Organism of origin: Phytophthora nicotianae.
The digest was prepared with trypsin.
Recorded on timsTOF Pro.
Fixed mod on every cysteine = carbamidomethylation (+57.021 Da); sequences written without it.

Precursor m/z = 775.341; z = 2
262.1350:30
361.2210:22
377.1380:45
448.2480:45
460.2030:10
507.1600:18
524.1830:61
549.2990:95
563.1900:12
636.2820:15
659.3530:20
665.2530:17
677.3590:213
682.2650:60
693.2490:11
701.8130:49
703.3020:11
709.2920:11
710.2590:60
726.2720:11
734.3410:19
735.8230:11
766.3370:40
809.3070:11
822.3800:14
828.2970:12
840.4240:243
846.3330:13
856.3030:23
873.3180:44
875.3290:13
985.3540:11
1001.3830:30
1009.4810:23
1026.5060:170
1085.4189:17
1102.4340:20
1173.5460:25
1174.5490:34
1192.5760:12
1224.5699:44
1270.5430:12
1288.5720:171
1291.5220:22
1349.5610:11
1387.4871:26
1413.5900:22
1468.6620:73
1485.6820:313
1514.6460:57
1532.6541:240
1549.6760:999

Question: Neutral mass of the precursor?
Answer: M = (m/z − 1.00728) × 2 = 1548.667 Da.

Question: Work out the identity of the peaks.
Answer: y3 (361.22); y4 (448.25); b4-NH3 (507.16); b4 (524.18); y5 (549.30); NDM[Oxidation]W internal (563.19); y10-NH3^2+ (636.28); y6-H2O (659.35); y6 (677.36); a5 (682.27); y11^2+ (701.81); b5 (710.26); parent-H2O^2+ (766.34); y7 (840.42); b6-NH3 (856.30); b6 (873.32); b7 (1001.38); y8-NH3 (1009.48); y8 (1026.51); b8-NH3 (1085.42); b8 (1102.43); y9 (1173.55); y9 isotope (1174.55); y10-CH4SO (1224.57); b10-H2O (1270.54); y10 (1288.57); parent (1549.68)

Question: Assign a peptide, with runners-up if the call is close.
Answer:
#1 FNDM[Oxidation]WYQTSVSR (almost certain)

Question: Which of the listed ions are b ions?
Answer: b4, b5, b6, b7 and b8.

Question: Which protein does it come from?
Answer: Uncharacterized protein (AM587_10009987, A0A0W8BWV4), residues 851 to 862; number of other genes with the same peptide: 3.